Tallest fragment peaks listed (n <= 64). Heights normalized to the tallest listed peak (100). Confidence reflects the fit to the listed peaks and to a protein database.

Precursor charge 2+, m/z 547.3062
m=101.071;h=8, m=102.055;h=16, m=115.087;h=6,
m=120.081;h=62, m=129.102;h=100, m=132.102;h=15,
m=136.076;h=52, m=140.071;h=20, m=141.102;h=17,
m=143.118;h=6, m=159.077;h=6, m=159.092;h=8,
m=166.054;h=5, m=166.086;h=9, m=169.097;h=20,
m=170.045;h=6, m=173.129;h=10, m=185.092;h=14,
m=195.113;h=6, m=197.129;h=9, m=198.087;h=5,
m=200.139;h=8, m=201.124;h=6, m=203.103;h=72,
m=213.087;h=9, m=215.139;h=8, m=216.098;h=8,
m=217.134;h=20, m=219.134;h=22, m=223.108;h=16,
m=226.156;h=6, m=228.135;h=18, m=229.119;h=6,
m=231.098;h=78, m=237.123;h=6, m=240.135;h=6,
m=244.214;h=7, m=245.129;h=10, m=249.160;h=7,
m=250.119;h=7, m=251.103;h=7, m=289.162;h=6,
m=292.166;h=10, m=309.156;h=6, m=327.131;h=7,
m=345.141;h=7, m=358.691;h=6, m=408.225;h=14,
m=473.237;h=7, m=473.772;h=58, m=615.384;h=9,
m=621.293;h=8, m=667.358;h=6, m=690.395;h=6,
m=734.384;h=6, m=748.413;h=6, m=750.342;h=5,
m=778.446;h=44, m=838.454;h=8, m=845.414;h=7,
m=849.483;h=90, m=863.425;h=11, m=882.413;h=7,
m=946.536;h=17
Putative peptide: FPAYERVVL [99%]
PTMs: none
Calculated monoisotopic mass: 1092.5968 Da
Precursor error: +1.0 ppm
Matched intensity: 37%
Cleavages seen: 5 of 8
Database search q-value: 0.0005
Protein: Tight junction protein 1 (TJP1, Q07157)
Species: Homo sapiens
Peak labels:
m=101.071;h=8 [unknown], m=102.055;h=16 [immonium E], m=115.087;h=6 [unknown],
m=120.081;h=62 [immonium F], m=129.102;h=100 [unknown], m=132.102;h=15 [y1],
m=136.076;h=52 [immonium Y], m=140.071;h=20 [unknown], m=141.102;h=17 [unknown],
m=143.118;h=6 [unknown], m=159.077;h=6 [unknown], m=159.092;h=8 [unknown],
m=166.054;h=5 [unknown], m=166.086;h=9 [unknown], m=169.097;h=20 [unknown],
m=170.045;h=6 [unknown], m=173.129;h=10 [unknown], m=185.092;h=14 [unknown],
m=195.113;h=6 [unknown], m=197.129;h=9 [unknown], m=198.087;h=5 [unknown],
m=200.139;h=8 [unknown], m=201.124;h=6 [unknown], m=203.103;h=72 [unknown],
m=213.087;h=9 [unknown], m=215.139;h=8 [unknown], m=216.098;h=8 [unknown],
m=217.134;h=20 [a2], m=219.134;h=22 [unknown], m=223.108;h=16 [unknown],
m=226.156;h=6 [unknown], m=228.135;h=18 [unknown], m=229.119;h=6 [unknown],
m=231.098;h=78 [unknown], m=237.123;h=6 [unknown], m=240.135;h=6 [unknown],
m=244.214;h=7 [unknown], m=245.129;h=10 [b2], m=249.160;h=7 [unknown],
m=250.119;h=7 [unknown], m=251.103;h=7 [unknown], m=289.162;h=6 [unknown],
m=292.166;h=10 [unknown], m=309.156;h=6 [unknown], m=327.131;h=7 [unknown],
m=345.141;h=7 [unknown], m=358.691;h=6 [unknown], m=408.225;h=14 [unknown],
m=473.237;h=7 [unknown], m=473.772;h=58 [y8 2+], m=615.384;h=9 [y5],
m=621.293;h=8 [unknown], m=667.358;h=6 [unknown], m=690.395;h=6 [unknown],
m=734.384;h=6 [unknown], m=748.413;h=6 [unknown], m=750.342;h=5 [unknown],
m=778.446;h=44 [y6], m=838.454;h=8 [unknown], m=845.414;h=7 [unknown],
m=849.483;h=90 [y7], m=863.425;h=11 [unknown], m=882.413;h=7 [unknown],
m=946.536;h=17 [y8]

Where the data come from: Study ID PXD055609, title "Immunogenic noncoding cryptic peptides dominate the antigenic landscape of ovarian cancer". Species of origin: Homo sapiens. No protease digestion was performed before the peptides were measured. The mass spectrometer used was Orbitrap Eclipse, with HCD as the fragmentation method.